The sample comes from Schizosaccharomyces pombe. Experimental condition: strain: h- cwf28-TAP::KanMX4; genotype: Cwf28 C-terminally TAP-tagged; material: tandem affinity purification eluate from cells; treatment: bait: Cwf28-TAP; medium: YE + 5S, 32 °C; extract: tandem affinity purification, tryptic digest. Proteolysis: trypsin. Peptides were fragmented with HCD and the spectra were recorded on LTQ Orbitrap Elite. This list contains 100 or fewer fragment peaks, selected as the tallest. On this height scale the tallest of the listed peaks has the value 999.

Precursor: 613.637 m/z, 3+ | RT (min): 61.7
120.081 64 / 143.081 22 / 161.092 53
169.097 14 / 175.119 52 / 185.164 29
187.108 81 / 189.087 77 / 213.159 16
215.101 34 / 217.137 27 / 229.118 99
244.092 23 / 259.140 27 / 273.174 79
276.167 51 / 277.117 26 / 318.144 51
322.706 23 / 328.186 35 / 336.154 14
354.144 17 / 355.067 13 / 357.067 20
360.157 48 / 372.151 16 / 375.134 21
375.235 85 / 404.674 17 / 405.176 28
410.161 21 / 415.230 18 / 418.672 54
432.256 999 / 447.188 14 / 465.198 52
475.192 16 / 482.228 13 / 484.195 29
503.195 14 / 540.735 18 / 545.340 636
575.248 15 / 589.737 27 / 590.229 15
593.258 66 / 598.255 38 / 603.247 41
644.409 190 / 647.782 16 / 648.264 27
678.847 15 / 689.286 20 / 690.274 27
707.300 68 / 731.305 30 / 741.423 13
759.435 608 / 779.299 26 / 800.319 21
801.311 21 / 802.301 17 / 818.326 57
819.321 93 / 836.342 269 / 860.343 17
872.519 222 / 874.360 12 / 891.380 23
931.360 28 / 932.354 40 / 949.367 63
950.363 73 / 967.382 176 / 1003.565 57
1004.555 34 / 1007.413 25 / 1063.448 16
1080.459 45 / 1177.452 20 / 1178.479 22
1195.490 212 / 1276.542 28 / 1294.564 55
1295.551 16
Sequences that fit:
1. STFEQNEMIDVIGVTR | 0.99
Modified residues: none; Chemical formula: C78H127N21O28S; Calculated monoisotopic mass: 1837.8880 Da; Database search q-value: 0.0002; Order not fixed by the main ion series: S1-T2
Interpreted peaks:
mz,ion
175.119,y1
276.167,y2
375.235,y3
432.256,y4
545.340,y5
273.174,y5^2
644.409,y6
322.706,y6^2
759.435,y7
872.519,y8
1003.565,y9
189.087,b2
336.154,b3
465.198,b4
593.258,b5
707.300,b6
836.342,b7
967.382,b8
1080.459,b9
1195.490,b10
1294.564,b11
259.140,y2-NH3
415.230,y4-NH3
741.423,y7-H2O
678.847,y12-H2O^2
318.144,b3-H2O
447.188,b4-H2O
575.248,b5-H2O
689.286,b6-H2O
690.274,b6-NH3
818.326,b7-H2O
819.321,b7-NH3
949.367,b8-H2O
950.363,b8-NH3
1063.448,b9-NH3
1276.542,b11-H2O
161.092,a2
185.164,int. VI-CO
187.108,int. DV-CO
213.159,int. VI
215.101,int. DV
229.118,int. ID
244.092,int. NE
277.117,int. FE
328.186,int. IDV
360.157,int. MID
372.151,int. EQN
375.134,int. NEM
405.176,int. FEQ
503.195,int. QNEM
120.081,imm F